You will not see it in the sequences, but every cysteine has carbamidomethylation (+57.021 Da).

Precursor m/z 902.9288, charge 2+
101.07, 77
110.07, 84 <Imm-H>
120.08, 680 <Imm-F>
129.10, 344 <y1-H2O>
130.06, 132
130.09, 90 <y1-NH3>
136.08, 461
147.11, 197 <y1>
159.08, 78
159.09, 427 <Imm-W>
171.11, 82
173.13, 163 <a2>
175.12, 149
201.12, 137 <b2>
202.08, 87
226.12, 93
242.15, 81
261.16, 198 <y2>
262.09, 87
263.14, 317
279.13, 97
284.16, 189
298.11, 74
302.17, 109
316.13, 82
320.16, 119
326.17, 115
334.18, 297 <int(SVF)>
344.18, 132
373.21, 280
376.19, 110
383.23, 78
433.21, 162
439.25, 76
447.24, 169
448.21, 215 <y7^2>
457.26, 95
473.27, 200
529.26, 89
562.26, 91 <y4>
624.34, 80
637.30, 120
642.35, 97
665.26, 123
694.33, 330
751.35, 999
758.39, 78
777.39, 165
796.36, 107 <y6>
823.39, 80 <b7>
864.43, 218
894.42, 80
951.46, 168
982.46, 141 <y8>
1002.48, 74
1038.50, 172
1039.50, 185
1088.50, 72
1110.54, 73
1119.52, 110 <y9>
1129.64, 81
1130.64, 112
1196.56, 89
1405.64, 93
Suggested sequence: LSNEELHSVFSDWNK
How sure: near certain
PTMs: none
Elemental formula: C80H117N21O27
Error: +0.1 ppm
Backbone bonds with an ion: 8 of 14
Protein match: 6-phosphogluconate dehydrogenase, decarboxylating 2 (PGD2, Q9FWA3)
Species: Arabidopsis thaliana
Neutral mass: 1803.843 Da
Residues the ladder does not order: L1-S2, N3-L6, F10-S11, D12-W13

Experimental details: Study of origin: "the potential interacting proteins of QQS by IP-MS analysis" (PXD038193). Sampled organism(s): Arabidopsis thaliana. Anthers at flower stages 12-15 were collected; proteins were immunoprecipitated via the FLAG or GFP tag and analysed by LC-MS/MS on an LTQ instrument. The sample: material: anthers; time: flower stage 12-15; genotype: wild type; extract: anti-FLAG immunoprecipitation. Protein cleavage by trypsin. Instrument used: LTQ. Fragmentation used: HCD.